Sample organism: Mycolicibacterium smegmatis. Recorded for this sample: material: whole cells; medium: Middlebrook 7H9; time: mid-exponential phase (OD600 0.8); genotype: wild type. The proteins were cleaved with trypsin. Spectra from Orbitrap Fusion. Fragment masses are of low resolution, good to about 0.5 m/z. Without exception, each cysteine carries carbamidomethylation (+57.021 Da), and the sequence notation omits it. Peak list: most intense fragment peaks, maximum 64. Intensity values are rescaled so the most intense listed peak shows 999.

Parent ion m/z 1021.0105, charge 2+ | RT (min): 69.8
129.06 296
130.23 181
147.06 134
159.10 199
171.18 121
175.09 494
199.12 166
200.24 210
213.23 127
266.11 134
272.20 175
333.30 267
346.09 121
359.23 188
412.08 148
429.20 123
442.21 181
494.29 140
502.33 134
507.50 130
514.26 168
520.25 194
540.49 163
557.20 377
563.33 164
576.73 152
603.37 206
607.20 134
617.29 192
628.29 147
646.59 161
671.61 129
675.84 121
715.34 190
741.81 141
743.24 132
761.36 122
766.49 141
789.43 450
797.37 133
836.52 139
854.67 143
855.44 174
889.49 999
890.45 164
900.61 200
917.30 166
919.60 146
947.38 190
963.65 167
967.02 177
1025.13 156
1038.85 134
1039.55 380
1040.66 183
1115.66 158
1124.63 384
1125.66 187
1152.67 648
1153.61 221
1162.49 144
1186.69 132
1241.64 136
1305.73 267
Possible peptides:
- RLFADADIHIPTQDDWK | confident, 99%
Elemental formula: C92H137N25O28
Theoretical neutral mass: 2040.0065 Da
Share of listed intensity explained: 37%
Bond coverage: 7 of 16
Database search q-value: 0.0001
Protein match: Ribonucleoside-diphosphate reductase subunit alpha 1 (nrdE1, P0CG99)
Position in protein: 559-575
Organism: Mycolicibacterium smegmatis
Precursor neutral mass: 2040.006 Da
Order not shown by the fragments: R1-D5, A6-D7, I8-H9, P11-Q13
Peak assignments:
129.06 296 a1 or y1-H2O
130.23 181 ?
147.06 134 y1
159.10 199 imm(W)
171.18 121 ?
175.09 494 ?
199.12 166 ?
200.24 210 ?
213.23 127 ?
266.11 134 ?
272.20 175 ?
333.30 267 y2
346.09 121 ?
359.23 188 ?
412.08 148 ?
429.20 123 ?
442.21 181 ?
494.29 140 ?
502.33 134 ?
507.50 130 ?
514.26 168 ?
520.25 194 ?
540.49 163 ?
557.20 377 ?
563.33 164 y4
576.73 152 ?
603.37 206 b5
607.20 134 ?
617.29 192 ?
628.29 147 ?
646.59 161 ?
671.61 129 ?
675.84 121 ?
715.34 190 ?
741.81 141 ?
743.24 132 ?
761.36 122 a7
766.49 141 ?
789.43 450 b7
797.37 133 ?
836.52 139 ?
854.67 143 ?
855.44 174 ?
889.49 999 y7
890.45 164 y7 isotope
900.61 200 ?
917.30 166 ?
919.60 146 ?
947.38 190 ?
963.65 167 ?
967.02 177 ?
1025.13 156 ?
1038.85 134 ?
1039.55 380 b9
1040.66 183 b9 isotope
1115.66 158 ?
1124.63 384 a10
1125.66 187 ?
1152.67 648 b10
1153.61 221 b10 isotope
1162.49 144 ?
1186.69 132 ?
1241.64 136 ?
1305.73 267 ?